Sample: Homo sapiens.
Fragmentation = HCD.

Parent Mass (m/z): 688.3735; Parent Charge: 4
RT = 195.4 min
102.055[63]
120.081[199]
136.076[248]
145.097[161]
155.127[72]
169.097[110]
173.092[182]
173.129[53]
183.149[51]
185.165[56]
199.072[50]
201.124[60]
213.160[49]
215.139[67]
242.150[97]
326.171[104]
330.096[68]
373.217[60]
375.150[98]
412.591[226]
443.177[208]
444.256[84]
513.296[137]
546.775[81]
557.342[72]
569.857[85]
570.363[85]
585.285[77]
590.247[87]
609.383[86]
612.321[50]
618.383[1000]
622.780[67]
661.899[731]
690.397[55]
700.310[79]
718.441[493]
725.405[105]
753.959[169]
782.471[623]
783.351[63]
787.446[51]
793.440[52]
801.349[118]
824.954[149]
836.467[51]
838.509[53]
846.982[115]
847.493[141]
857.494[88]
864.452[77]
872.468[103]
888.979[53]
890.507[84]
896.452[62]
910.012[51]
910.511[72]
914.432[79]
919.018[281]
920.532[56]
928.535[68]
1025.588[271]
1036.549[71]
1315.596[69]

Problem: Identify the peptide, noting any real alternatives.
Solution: TASDPLDTLGSEGALSPGGVASLLRLPR 99%

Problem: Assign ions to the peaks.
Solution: 569.857: y11++; 618.383: y12++; 412.591: y12+++; 661.899: y13++; 718.441: y14++; 753.959: y15++; 782.471: y16++; 890.507: y18++; 919.018: y19++; 173.092: b2+; 375.150: b4+; 585.285: b6+; 700.310: b7+; 1315.596: b14+; 609.383: y12-H2O++; 910.012: y19-H2O++; 910.511: y19-NH3++; 783.351: b8-H2O+; 145.097: a2+; 173.129: int(LS-CO); 201.124: int(LS); 215.139: int(TL); 242.150: int(GAL); 326.171: int(DPL); 102.055: Imm-E; 570.363: y11++ iso1